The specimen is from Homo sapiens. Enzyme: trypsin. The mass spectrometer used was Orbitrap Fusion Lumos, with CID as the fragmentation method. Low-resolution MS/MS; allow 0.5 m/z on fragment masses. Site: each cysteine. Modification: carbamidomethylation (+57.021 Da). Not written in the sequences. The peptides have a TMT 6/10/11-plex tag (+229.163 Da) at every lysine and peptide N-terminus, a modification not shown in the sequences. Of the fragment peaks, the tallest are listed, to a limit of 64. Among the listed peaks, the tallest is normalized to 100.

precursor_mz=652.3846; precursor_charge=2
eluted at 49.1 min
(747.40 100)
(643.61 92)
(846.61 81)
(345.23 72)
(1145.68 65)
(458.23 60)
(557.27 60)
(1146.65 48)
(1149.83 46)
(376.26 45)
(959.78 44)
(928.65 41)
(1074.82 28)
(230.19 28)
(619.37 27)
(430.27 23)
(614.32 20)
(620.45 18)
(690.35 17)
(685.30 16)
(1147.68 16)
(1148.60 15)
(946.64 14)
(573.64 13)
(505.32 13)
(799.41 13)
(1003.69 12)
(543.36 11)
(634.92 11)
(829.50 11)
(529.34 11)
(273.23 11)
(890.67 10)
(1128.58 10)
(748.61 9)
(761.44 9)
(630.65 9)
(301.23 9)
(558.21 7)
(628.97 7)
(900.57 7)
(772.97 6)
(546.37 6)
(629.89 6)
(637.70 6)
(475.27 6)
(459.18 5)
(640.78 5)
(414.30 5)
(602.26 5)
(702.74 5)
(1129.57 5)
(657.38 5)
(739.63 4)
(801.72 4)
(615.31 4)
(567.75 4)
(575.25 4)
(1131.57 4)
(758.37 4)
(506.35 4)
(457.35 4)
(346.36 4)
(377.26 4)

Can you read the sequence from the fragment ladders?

The 2+ precursor ion, m/z 652.3846, has neutral mass 1302.755 Da.

y series, C-terminal residue first, counted from water plus a proton (19.018):
y1 376.26: +357.24 = K(+229.16)
y2 505.32: +129.06 = E
y3 619.37: +114.05 = N
y4 690.35: +70.98 = A
y5 747.40: +57.05 = G
y6 846.61: +99.21 = V
From the last y ion to the whole peptide (MH+): 457.15 = maybe D + L/I, or E + V, or M + P, or N + N, after taking off the terminal +229.16; order not shown

In the b series, reading runs from the N-terminus and begins at a proton (1.007):
b1 345.23: +344.22 = D with the terminal +229.16
b2 458.23: +113.00 = L/I
b3 557.27: +99.04 = V
b4 614.32: +57.05 = G
b5 685.30: +70.98 = A
b6 799.41: +114.11 = N
End of the b ladder to MH+ - H2O: 486.34 = maybe E + K(+229.16); order not shown

Matched peptide: DIVGANEK. Calculated mass: 1302.755 Da. The masses do not tell L from I, so that choice is not read from the ladders.

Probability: 0.99
Peak annotations: 747.40 is y5+, 643.61 is parent-H2O++, 846.61 is y6+, 345.23 is b1+, 458.23 is b2+, 557.27 is b3+, 376.26 is y1+, 619.37 is y3+, 430.27 is a2+, 614.32 is b4+, 690.35 is y4+, 685.30 is b5+, 505.32 is y2+, 799.41 is b6+, 829.50 is y6-NH3+, 529.34 is a3+, 558.21 is b3+ M+1, 900.57 is a7+, 459.18 is b2+ M+1, 602.26 is y3-NH3+, 657.38 is a5+, 615.31 is b4+ M+1, 506.35 is y2+ M+1, 377.26 is y1+ M+1